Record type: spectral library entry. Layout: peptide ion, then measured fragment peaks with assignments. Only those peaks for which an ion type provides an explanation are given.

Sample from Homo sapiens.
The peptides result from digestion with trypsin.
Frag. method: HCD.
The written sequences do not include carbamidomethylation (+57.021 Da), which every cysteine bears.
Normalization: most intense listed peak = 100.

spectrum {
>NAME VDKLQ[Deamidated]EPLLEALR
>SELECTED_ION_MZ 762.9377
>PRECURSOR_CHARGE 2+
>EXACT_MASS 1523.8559
175.119 / 7 y1, 215.138 / 6 LQ[Deamidated]-CO internal, 243.134 / 7 LQ[Deamidated] internal, 244.130 / 8 DK internal, 325.187 / 12 b3-H2O
343.198 / 15 b3, 359.241 / 7 y3, 438.270 / 18 b4-H2O, 456.282 / 37 b4, 488.280 / 5 y4
655.888 / 31 y11^2, 713.399 / 5 y12^2, 714.362 / 17 b6, 811.503 / 100 y7, 940.542 / 37 y8
1051.588 / 7 y9-H2O, 1069.587 / 95 y9, 1182.677 / 54 y10
}
Confidence: firm

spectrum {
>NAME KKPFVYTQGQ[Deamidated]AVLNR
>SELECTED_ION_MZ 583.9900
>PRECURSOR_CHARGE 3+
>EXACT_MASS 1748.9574
129.102 / 52 b2^2, 136.075 / 100 imm(Y), 175.119 / 30 y1, 257.197 / 7 b2, 402.247 / 13 y3
501.315 / 27 b4, 572.351 / 26 y5, 701.394 / 10 y6, 758.414 / 32 y7
}
Confidence: good